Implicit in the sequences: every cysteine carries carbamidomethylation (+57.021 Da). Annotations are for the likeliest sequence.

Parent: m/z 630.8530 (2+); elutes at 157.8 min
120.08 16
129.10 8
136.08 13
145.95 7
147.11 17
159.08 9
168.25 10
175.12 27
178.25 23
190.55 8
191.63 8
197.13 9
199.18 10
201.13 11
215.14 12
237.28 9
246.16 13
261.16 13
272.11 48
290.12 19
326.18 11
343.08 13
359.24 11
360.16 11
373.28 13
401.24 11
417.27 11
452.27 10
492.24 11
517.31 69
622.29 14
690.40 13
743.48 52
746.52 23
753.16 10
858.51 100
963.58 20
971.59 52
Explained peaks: 175.12 y1; 246.16 y2; 517.31 y5; 743.48 y7; 858.51 y8; 971.59 y9; 159.08 b2; 290.12 b3; 272.11 b3-H2O; 197.13 int(LT-H2O); 215.14 int(LT); 360.16 int(MLD)
Top hit: ASMLDLLTAVAR 99%
Formula: C54H97N15O17S | Calculated mass: 1259.6908 Da | Protein match: Nuclear Pore complex Protein (npp-3, Q21436) | Precursor neutral mass: 1259.691 Da | Order taken from the database: A1-S2, T8-V10

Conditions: Derived from Caenorhabditis elegans. Experimental condition: material: whole body; genotype: wild type; treatment: Pseudomonas lurida MYb11; time: 12 h post L4 (young adult); medium: peptone-free medium plates. Protein cleavage by trypsin. For these measurements the instrument was Orbitrap Fusion Lumos and fragmentation was done by HCD.